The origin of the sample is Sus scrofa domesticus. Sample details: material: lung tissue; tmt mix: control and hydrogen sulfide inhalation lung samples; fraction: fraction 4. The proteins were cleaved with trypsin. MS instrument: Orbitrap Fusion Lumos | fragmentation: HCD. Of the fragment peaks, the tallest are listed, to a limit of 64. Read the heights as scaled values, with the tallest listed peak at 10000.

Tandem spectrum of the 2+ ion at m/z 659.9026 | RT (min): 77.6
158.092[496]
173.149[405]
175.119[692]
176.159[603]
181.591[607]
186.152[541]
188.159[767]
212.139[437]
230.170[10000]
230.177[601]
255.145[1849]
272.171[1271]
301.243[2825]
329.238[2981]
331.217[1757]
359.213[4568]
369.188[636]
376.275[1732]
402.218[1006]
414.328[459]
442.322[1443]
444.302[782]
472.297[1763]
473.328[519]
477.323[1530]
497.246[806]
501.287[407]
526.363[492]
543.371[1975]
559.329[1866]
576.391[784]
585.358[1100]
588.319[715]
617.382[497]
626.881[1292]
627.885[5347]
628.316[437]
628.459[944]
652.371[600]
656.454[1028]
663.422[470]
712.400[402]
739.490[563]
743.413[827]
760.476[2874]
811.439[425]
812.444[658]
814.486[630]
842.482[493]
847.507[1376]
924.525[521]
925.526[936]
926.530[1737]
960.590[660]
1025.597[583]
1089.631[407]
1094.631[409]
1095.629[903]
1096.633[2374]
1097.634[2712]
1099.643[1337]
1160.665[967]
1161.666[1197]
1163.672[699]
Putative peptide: (tmt)-EISPSVTK(tmt)
Confidence: 0.99
Elemental formula: C53[13C]8H105N11[15N]2O18
Monoisotopic mass: 1317.7910 Da
Precursor mass error: -0.2 ppm
Measured neutral mass: 1317.791 Da
Order taken from the database: none
Marked peaks:
* 230.17 = whole tag
* 359.21 = b1+
* 760.48 = y5+
* 559.33 = b3+
* 472.30 = b2+
* 331.22 = a1+
* 376.28 = y1+
* 477.32 = y2+
* 847.51 = y6+
* 925.53 = b7-H2O+
* 743.41 = b5+
* 576.39 = y3+
* 444.30 = a2+
* 960.59 = y7+
* 814.49 = a6+
* 842.48 = b6+
* 663.42 = y4+